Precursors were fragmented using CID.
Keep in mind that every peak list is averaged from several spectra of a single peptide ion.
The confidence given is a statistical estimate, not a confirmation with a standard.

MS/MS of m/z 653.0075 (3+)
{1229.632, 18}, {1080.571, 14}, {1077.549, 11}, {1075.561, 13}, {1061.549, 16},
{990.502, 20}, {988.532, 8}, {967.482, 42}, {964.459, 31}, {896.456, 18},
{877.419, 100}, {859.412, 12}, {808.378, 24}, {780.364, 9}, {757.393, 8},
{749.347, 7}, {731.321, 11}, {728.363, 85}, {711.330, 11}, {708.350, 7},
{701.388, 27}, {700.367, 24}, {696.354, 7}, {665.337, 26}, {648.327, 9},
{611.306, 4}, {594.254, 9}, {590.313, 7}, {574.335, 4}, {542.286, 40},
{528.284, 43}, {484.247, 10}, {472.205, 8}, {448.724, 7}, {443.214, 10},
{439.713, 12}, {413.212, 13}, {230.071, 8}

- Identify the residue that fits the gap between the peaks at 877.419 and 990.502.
  Spacing 113.083 -> leucine or isoleucine (L/I), residue mass 113.084.

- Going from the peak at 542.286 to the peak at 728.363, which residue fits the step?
  The match is tryptophan (W): gap 186.077, residue mass 186.079.

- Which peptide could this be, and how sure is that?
  KQDAVWPAALPDHPFHK (confidence 0.99)

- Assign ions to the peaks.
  [(413.212, "b(7)²⁺"), (439.713, "b(8)-H2O²⁺"), (443.214, "b(4)"), (448.724, "b(8)²⁺"), (472.205, "internal-DAVW"), (484.247, "b(9)²⁺"), (528.284, "y(4)"), (542.286, "b(5)"), (594.254, "internal-PDHPF"), (648.327, "y(5)-NH3"), (665.337, "y(5)"), (700.367, "a(6)"), (708.350, "y(12)²⁺"), (711.330, "b(6)-NH3"), (728.363, "b(6)"), (731.321, "internal-PDHPFH"), (780.364, "y(6)"), (808.378, "b(7)-NH3"), (859.412, "y(7)-H2O"), (877.419, "y(7)"), (896.456, "b(8)"), (967.482, "b(9)"), (990.502, "y(8)"), (1061.549, "y(9)"), (1080.571, "b(10)"), (1229.632, "y(11)")]

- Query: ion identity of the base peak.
  m/z 877.419 represents y(7), namely the last 7 residues (PDHPFHK), charge 1+.